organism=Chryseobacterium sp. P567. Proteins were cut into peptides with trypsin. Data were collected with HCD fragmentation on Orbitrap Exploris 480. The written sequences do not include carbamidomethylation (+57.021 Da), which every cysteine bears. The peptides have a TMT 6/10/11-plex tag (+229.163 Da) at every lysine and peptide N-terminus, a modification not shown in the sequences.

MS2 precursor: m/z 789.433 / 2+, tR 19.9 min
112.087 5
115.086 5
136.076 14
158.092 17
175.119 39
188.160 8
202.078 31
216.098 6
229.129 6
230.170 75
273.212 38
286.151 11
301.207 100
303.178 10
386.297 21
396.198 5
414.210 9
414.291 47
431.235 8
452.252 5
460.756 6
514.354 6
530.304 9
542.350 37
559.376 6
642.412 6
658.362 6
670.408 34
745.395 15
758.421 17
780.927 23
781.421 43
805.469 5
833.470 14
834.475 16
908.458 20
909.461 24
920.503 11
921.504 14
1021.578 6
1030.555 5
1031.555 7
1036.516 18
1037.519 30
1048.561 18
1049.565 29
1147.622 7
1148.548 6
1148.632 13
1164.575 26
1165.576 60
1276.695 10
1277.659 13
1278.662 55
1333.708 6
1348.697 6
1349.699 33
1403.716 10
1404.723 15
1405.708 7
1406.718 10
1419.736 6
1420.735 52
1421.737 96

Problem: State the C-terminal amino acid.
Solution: The residue is arginine (R).

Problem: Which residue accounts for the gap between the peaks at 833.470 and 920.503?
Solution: The gap comes to 87.033. The residue that fits is serine (S), residue mass 87.032.

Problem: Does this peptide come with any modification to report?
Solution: No, none.

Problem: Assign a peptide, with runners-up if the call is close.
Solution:
- AIQQYSQVQGAR | 99%

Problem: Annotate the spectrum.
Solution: y1 at 175.119, y3 at 303.178, y4 at 431.235, y5 at 530.304, y6 at 658.362, y7 at 745.395, y8 at 908.458, y9 at 1036.516, y10 at 1164.575, y11 at 1277.659, b1 at 301.207, b2 at 414.291, b3 at 542.350, b4 at 670.408, b5 at 833.470, b6 at 920.503, b7 at 1048.561, b8 at 1147.622, y1-NH3 at 158.092, y2-NH3 at 229.129, y3-NH3 at 286.151, y4-NH3 at 414.210, b7-H2O at 1030.555, a1 at 273.212, a2 at 386.297, a3 at 514.354, a4 at 642.412, prec-NH3(2+) at 780.927, int SQ at 216.098, imm(R-NH3) at 112.087, imm(Y) at 136.076, tag ion at 230.170